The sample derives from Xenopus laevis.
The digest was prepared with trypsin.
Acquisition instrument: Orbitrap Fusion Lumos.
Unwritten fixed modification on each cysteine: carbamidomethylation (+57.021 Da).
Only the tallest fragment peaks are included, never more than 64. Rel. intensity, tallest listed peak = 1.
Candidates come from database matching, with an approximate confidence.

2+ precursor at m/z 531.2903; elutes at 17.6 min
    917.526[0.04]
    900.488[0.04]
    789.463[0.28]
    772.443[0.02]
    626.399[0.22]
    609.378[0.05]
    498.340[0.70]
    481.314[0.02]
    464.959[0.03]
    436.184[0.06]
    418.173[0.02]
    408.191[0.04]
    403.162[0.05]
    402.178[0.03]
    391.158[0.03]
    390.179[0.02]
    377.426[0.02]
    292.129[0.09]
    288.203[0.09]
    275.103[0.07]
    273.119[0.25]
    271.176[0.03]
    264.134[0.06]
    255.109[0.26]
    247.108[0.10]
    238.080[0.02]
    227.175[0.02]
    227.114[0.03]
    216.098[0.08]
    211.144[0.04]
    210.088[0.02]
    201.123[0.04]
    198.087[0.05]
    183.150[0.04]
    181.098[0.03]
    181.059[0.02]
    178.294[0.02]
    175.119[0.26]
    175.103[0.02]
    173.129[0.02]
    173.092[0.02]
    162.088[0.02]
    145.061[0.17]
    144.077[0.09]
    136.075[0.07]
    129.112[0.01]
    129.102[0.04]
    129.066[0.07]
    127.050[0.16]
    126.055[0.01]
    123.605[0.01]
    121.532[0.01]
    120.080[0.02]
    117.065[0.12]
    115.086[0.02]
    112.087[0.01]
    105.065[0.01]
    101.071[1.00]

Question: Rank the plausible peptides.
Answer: GSQYQPILR
Estimated confidence: very high
Close rivals: none

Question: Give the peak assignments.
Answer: 101.071 imm. Q, 498.340 y4, 789.463 y6, 255.109 b3-H2O, 175.119 y1, 273.119 b3, 626.399 y5, 145.061 b2, 127.050 b2-H2O, 117.065 a2, 292.129 internal QY, 288.203 y2, 216.098 internal SQ, 136.075 imm. Y, 264.134 internal QY-CO, 436.184 b4, 198.087 internal SQ-H2O, 609.378 y5-NH3, 183.150 internal PI-CO, 408.191 a4, 211.144 internal PI, 917.526 y7, 900.488 y7-NH3, 271.176 y2-NH3, 418.173 b4-H2O, 772.443 y6-NH3, 481.314 y4-NH3, 227.175 internal IL, 129.112 imm. R, 112.087 imm. R-NH3

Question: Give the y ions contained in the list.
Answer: y1, y2, y4, y5, y6 and y7.

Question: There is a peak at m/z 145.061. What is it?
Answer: m/z 145.061, ion b2, the first 2 residues (GS), charge 1+.

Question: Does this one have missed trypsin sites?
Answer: Zero.

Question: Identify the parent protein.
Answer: DNA (cytosine-5)-methyltransferase (XELAEV_18021625mg, A0A974D9W2), residues 1279 to 1287 (shared; other genes: 2).